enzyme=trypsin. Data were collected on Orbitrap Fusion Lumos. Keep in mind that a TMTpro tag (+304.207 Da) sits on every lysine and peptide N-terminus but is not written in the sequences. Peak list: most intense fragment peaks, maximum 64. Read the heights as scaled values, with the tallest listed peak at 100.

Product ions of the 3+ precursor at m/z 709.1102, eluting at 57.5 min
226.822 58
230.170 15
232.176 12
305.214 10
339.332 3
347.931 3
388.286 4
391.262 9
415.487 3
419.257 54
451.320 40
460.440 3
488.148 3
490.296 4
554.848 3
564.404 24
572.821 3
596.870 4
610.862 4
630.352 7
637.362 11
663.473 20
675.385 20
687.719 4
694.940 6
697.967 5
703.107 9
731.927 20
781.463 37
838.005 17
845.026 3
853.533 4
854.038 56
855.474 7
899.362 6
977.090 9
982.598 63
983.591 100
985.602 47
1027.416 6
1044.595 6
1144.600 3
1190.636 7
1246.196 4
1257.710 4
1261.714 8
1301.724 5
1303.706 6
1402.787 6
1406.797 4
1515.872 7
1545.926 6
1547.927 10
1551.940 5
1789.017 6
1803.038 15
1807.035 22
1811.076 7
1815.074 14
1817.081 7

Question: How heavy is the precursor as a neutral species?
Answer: 2124.309 Da, found by subtracting 1.00728 from the m/z and multiplying the difference by 3.

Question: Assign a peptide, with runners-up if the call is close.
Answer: {"NPNTGKEIVIK": "confident, 99%"}

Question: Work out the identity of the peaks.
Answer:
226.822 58 ?
230.170 15 ?
232.176 12 ?
305.214 10 intact tag
339.332 3 ?
347.931 3 ?
388.286 4 ?
391.262 9 a1
415.487 3 ?
419.257 54 b1
451.320 40 y1
460.440 3 ?
488.148 3 ?
490.296 4 ?
554.848 3 ?
564.404 24 y2
572.821 3 ?
596.870 4 ?
610.862 4 b6²⁺
630.352 7 b3
637.362 11 ?
663.473 20 y3
675.385 20 b7²⁺
687.719 4 ?
694.940 6 ?
697.967 5 y7²⁺
703.107 9 precursor-H2O³⁺
731.927 20 b8²⁺
781.463 37 b9²⁺
838.005 17 b10²⁺
845.026 3 y10-H2O²⁺
853.533 4 ?
854.038 56 y10²⁺
855.474 7 ?
899.362 6 ?
977.090 9 ?
982.598 63 ?
983.591 100 ?
985.602 47 ?
1027.416 6 ?
1044.595 6 ?
1144.600 3 ?
1190.636 7 ?
1246.196 4 ?
1257.710 4 ?
1261.714 8 ?
1301.724 5 ?
1303.706 6 ?
1402.787 6 ?
1406.797 4 ?
1515.872 7 ?
1545.926 6 ?
1547.927 10 ?
1551.940 5 ?
1789.017 6 ?
1803.038 15 ?
1807.035 22 ?
1811.076 7 ?
1815.074 14 ?
1817.081 7 ?

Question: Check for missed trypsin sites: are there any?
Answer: The number of missed sites is 1: after K6.

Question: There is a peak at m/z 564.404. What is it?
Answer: The peak at m/z 564.404 is the ion y2, which here means the last 2 residues (IK), charge 1+.